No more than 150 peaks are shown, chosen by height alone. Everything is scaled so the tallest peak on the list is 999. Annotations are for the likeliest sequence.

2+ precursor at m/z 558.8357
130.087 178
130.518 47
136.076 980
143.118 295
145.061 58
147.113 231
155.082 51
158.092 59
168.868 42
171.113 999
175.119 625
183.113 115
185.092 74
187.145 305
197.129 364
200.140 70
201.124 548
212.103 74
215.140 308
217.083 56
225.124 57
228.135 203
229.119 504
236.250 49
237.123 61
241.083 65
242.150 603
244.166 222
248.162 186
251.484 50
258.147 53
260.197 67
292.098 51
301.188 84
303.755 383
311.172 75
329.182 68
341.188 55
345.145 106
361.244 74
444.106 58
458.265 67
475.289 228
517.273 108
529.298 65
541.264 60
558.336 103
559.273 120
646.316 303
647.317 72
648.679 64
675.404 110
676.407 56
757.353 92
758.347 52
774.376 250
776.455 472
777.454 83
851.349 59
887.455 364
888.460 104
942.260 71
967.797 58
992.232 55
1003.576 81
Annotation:
y1	147.113
y2	248.162
y3	361.244
y4	475.289
y6	675.404
y7	776.455
y10	1003.576
b2	171.113
b3	242.150
y1-NH3	130.087
y4-NH3	458.265
a2	143.118
GAV internal	228.135
NLT-H2O internal	311.172
NLT internal	329.182
y6 13C	676.407
y7 13C	777.454
Plausible peptides:
  LGAVTTVNLTK - 0.99
Modifications: none | Elemental formula: C49H89N13O16 | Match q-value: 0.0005 | Precursor neutral mass: 1115.657 Da

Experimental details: The sample analysed here came from Equus caballus. Experimental condition: material: dental pulp of cheek tooth; extract: guanidine hydrochloride extract. Digestion: trypsin. MS used: Q Exactive HF.